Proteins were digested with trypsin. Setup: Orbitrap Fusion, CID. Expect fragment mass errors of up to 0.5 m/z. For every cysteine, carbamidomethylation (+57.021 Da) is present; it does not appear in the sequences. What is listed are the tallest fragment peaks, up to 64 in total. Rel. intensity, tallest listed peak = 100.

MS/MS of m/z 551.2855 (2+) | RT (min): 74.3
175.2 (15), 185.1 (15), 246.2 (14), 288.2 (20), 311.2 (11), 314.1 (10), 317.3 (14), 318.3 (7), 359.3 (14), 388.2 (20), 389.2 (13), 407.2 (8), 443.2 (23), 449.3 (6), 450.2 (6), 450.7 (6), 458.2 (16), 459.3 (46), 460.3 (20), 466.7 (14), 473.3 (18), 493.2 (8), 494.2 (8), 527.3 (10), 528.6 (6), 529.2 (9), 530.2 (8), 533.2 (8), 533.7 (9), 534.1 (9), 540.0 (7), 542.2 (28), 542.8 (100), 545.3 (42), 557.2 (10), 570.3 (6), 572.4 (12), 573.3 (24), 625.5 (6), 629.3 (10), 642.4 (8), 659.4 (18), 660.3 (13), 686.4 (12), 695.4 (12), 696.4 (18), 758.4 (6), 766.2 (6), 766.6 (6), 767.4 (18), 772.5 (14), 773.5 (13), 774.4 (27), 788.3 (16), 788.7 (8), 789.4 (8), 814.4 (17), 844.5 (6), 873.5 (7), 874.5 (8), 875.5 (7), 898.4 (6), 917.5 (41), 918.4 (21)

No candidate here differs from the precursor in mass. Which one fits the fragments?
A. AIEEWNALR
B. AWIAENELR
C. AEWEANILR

A, AIEEWNALR. Number of matched b and y ions: 13 for A, 5 for B and 3 for C.

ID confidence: firm, 99%
What each peak is: {"175.2": "y1", "288.2": "y2", "359.3": "y3", "473.3": "y4", "659.4": "y5", "788.3": "y6", "917.5": "y7", "459.3": "y7²⁺", "185.1": "b2", "314.1": "b3", "443.2": "b4", "629.3": "b5", "814.4": "b7", "450.2": "y7-H2O²⁺", "542.2": "p-H2O²⁺", "918.4": "y7+i"}